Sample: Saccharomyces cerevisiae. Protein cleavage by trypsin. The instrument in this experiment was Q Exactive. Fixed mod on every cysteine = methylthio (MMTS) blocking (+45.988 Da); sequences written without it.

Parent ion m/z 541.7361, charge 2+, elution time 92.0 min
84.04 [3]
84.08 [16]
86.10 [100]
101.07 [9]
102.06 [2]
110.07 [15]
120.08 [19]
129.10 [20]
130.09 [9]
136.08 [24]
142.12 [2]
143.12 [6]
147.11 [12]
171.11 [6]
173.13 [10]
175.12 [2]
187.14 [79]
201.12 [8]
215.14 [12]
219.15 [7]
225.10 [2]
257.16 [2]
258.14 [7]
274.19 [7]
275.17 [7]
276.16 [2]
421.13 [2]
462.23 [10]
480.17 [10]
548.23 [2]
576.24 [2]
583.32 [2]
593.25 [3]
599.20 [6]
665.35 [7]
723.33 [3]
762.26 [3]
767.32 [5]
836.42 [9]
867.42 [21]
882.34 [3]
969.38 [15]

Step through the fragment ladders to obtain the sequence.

The precursor m/z of 541.7361 at charge 2+ translates to a neutral mass of 1081.458 Da.

y-ion series, C-terminus onward, starting at 19.018 (water plus a proton):
y1 147.11: +128.09 = K
y2 276.16: +129.05 = E
y3 462.23: +186.07 = W
y 767.32: +305.09 = possibly C(+45.99) + R
y 882.34: +115.02 = D
y 969.38: +87.04 = S
From the last y ion up to MH+: 113.08 = L/I

Together the steps give LSD{305.09}WEK, with each open stretch written as its mass. I and L are not distinguished.

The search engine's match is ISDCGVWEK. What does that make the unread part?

Gap 305.09 -> C[+45.9877]GV (305.087)
Peptide mass: 1081.457 Da (calculated).

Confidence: very high
Fragment assignments: 84.04 [imm E-H2O] | 84.08 [imm K-NH3] | 86.10 [imm L/I] | 102.06 [imm E] | 129.10 [y1-H2O] | 130.09 [y1-NH3] | 147.11 [y1] | 173.13 [a2] | 201.12 [b2] | 258.14 [y2-H2O] | 276.16 [y2] | 462.23 [y3] | 767.32 [y6] | 882.34 [y7] | 969.38 [y8]